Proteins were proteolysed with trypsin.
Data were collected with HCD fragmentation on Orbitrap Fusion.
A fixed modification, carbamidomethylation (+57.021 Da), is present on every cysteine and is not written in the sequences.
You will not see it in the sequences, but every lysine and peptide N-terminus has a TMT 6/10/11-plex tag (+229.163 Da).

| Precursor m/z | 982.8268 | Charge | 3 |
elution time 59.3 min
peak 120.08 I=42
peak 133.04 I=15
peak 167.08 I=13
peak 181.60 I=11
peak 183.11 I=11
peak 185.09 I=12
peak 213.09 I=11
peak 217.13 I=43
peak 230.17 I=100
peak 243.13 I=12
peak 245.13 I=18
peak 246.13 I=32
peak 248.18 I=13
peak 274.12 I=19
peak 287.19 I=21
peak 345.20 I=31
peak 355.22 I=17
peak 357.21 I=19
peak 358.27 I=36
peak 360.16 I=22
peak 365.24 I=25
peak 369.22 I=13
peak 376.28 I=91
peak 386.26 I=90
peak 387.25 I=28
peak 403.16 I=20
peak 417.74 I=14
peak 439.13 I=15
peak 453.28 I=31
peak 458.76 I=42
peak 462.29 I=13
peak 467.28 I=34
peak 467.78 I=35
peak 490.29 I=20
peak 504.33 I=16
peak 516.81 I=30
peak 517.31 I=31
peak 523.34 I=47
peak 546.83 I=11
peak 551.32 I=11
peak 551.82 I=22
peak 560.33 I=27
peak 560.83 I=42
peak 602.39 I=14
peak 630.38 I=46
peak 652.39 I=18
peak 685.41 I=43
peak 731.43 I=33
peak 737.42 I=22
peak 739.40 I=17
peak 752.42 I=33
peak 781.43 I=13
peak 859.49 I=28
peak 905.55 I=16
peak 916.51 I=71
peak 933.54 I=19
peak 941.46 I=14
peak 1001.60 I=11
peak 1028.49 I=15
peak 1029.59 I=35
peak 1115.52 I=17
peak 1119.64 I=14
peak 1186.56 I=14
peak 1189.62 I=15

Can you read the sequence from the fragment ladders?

The precursor, m/z 982.8268 with charge state 3+, has neutral mass 2945.459 Da.

y series | from C-terminus | start H2O + H+ (19.018):
y1 376.28: +357.26 = K(+229.16)
y2 523.34: +147.06 = F
y3 652.39: +129.05 = E
y4 781.43: +129.04 = E
y5 941.46: +160.03 = C(+57.02)
y6 1028.49: +87.03 = S
y7 1115.52: +87.03 = S
y8 1186.56: +71.04 = A
From the last y ion to the whole peptide (MH+): 1759.91 = a stretch that the mass alone does not identify

For the b series, read from the N-terminus and start from a proton (1.007):
b1 287.19: +286.18 = G with the terminal +229.16
b2 386.26: +99.07 = V
b4 630.38: +244.12 = a gap that may be F + P, or L/I + M (this step gives no order)
b5 731.43: +101.05 = T
b6 859.49: +128.06 = Q
b7 916.51: +57.02 = G
b8 1029.59: +113.08 = L/I
b9 1189.62: +160.03 = C(+57.02)

b 1189.62 plus y 1186.56 differs from the neutral mass plus two protons by 571.29 = a stretch that the mass alone does not identify

The steps fix GV[244.12]TQGLC[571.29]ASSCEEFK, where a mass stands for residues that they leave open. L stands for leucine or isoleucine, which have the same mass.

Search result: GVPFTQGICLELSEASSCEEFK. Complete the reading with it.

244.12: PF, 244.121 by calculation
571.29: LELSE, 571.285 by calculation
Its calculated mass is 2945.456 Da, and the precursor gives 2945.459.

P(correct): 0.99
Peak labels: 376.28 -> y(1), 523.34 -> y(2), 652.39 -> y(3), 781.43 -> y(4), 941.46 -> y(5), 1028.49 -> y(6), 1115.52 -> y(7), 1186.56 -> y(8), 287.19 -> b(1), 386.26 -> b(2), 630.38 -> b(4), 731.43 -> b(5), 859.49 -> b(6), 916.51 -> b(7), 1029.59 -> b(8), 1189.62 -> b(9), 358.27 -> a(2), 602.39 -> a(4), 1001.60 -> a(8), 403.16 -> internal CLE, 120.08 -> imm(F), 133.04 -> imm(C(cam)), 230.17 -> cleaved tag